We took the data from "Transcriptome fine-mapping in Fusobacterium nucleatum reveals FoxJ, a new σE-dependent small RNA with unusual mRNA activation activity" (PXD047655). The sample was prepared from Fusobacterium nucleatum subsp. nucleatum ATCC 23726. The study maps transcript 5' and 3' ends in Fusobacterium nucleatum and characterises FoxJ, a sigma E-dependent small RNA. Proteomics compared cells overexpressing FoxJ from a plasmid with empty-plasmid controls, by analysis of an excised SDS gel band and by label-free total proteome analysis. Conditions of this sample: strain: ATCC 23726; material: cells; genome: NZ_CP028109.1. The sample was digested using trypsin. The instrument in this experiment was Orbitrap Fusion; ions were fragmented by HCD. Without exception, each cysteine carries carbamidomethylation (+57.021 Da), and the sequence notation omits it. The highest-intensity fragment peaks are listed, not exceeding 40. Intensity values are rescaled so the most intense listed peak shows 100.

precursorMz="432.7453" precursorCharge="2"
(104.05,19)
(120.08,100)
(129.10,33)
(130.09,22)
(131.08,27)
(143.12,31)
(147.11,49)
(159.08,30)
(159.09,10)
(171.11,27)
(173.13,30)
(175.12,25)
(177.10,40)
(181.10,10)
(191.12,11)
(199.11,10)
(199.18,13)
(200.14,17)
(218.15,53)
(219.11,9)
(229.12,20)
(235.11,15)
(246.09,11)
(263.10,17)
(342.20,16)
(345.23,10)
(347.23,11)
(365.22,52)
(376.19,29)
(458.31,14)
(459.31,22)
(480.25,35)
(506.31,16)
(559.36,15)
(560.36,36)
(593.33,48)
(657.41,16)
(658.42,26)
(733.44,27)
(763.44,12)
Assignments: imm F at 120.08 | y1-H2O at 129.10 | y1-NH3 at 130.09 | a2 at 131.08 | internal-GI-CO at 143.12 | y1 at 147.11 | b2 at 159.08 | internal-GI at 171.11 | internal-FA-CO at 191.12 | y2-H2O at 200.14 | y2 at 218.15 | internal-FA at 219.11 | internal-LD at 229.12 | internal-DF-CO at 235.11 | internal-DF at 263.10 | internal-ILD at 342.20 | y3 at 365.22 | internal-LDF at 376.19 | y4 at 480.25 | y5 at 593.33 | y7 at 763.44
Proposed peptides:
#1 TGILDFAK (confident)
Calculated monoisotopic mass: 863.4753 Da; Precursor mass error: +0.9 ppm; Bond coverage: 7 of 7; Source protein: Bifunctional purine biosynthesis protein PurH (purH, Q8REV6); Residues: 13-20